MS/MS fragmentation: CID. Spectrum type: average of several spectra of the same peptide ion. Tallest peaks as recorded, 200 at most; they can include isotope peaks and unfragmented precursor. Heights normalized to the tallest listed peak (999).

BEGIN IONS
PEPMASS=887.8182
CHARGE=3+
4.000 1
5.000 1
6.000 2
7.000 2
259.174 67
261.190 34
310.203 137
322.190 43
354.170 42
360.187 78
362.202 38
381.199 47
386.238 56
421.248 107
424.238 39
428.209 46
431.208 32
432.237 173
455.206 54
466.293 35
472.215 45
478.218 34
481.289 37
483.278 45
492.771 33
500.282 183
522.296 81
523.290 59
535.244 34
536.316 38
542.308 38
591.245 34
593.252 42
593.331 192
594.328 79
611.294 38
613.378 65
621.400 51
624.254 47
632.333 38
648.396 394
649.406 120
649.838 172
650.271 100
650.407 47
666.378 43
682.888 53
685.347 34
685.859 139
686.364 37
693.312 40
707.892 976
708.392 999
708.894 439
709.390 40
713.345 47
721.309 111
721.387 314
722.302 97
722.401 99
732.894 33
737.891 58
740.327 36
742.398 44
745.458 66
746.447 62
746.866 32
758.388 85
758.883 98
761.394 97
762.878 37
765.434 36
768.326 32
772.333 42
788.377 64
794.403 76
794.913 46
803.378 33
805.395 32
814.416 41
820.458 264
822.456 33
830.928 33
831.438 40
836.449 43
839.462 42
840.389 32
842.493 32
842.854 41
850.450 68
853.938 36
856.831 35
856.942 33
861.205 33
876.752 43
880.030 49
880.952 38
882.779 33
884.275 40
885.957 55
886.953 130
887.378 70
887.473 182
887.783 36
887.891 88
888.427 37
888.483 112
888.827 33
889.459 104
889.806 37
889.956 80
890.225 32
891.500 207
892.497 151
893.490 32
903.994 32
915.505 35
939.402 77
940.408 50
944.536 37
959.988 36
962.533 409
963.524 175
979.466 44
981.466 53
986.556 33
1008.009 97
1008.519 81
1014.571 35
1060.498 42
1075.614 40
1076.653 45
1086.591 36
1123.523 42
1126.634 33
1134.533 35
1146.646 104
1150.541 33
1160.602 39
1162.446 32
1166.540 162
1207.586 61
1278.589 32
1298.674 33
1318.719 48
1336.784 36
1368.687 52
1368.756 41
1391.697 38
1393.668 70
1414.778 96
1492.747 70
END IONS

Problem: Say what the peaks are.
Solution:
| m/z | ion |
|---|---|
| 322.190 | y2+ +FR |
| 421.248 | y3+ +V |
| 522.296 | y4+ +T |
| 593.331 | y5+ +A |
| 721.387 | y6+ +Q |
| 820.458 | y7+ +V |
| 891.500 | y8+ +A |
| 962.533 | y9+ +A |
| 1075.614 | y10+ +L |
| 1146.646 | y11+ +A |
| 682.888 | y13++ +AF |
| 310.203 | b3+ +PLV |
| 648.396 | b6+ +PQL |
| 745.458 | b7+ +P |
| 842.493 | b8+ +P |
| 1368.687 | b14+ |
| 944.536 | y9-H2O+ |
| 478.218 | internal-PPPGE |
| 593.252 | internal-PPPGED |
| 523.290 | y4+ iso1 |
| 594.328 | y5+ iso1 |
| 649.406 | b6+ iso1 |
| 650.407 | b6+ iso2 |
| 722.401 | y6+ iso1 |
| 892.497 | y8+ iso1 |
| 893.490 | y8+ iso2 |
| 963.524 | y9+ iso1 |

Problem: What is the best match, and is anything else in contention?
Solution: PLVPQLPPPGEDGAFALAAVQATVFR (confidence 99%)

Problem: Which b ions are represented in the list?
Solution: b3, b6, b7, b8 and b14.

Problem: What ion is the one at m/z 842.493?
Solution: At m/z 842.493 the ion is b8+, which denotes the first 8 residues (PLVPQLPP), charge 1+.

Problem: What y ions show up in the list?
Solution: y2, y3, y4, y5, y6, y7, y8, y9, y10, y11 and y13.